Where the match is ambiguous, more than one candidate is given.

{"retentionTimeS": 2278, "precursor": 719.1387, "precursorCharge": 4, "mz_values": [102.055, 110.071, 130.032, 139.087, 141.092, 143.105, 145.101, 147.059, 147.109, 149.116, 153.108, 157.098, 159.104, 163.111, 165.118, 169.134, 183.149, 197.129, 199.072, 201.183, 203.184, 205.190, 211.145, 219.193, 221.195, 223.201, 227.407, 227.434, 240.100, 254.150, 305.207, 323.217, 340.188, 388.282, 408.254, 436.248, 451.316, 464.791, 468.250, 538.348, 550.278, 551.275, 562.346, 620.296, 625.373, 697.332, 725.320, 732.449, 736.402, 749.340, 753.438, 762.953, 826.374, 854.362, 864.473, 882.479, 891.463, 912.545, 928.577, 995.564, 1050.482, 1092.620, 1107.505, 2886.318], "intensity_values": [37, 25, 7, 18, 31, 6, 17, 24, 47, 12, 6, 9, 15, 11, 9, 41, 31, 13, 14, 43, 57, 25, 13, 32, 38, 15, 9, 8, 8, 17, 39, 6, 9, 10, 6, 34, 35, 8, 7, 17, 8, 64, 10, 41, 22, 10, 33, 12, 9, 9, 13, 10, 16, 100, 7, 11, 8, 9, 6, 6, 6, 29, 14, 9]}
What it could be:
1. (+304.21)-MDC(+71.04)EPVGLEK(+304.21)PIEQSSK(+304.21) | 0.90
Formula: C103[13C]21H209N30[15N]3O39S2; Calculated mass: 2872.5442 Da; Cleavages seen: 14 of 16
Peak identities:
- 451.316: y1
- 538.348: y2
- 625.373: y3
- 753.438: y4
- 882.479: y5
- 995.564: y6
- 1092.620: y7
- 762.953: y8 2+
- 912.545: y11 2+
- 436.248: b1
- 551.275: b2
- 725.320: b3
- 854.362: b4
- 1050.482: b6
- 1107.505: b7
- 891.463: b10 2+
- 736.402: y4-NH3
- 864.473: y5-H2O
- 408.254: a1
- 697.332: a3
- 254.150: PVG internal
- 732.449: GLEK(+304.21) internal
- 102.055: imm. E

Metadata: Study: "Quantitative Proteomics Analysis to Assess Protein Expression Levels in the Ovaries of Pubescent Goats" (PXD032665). Organism of origin: Capra hircus. Sample details: strain: Anhui white goat; material: ovary; itraq mix: prepubertal and pubertal ovaries. Protein cleavage by trypsin. For these measurements the instrument was Q Exactive HF.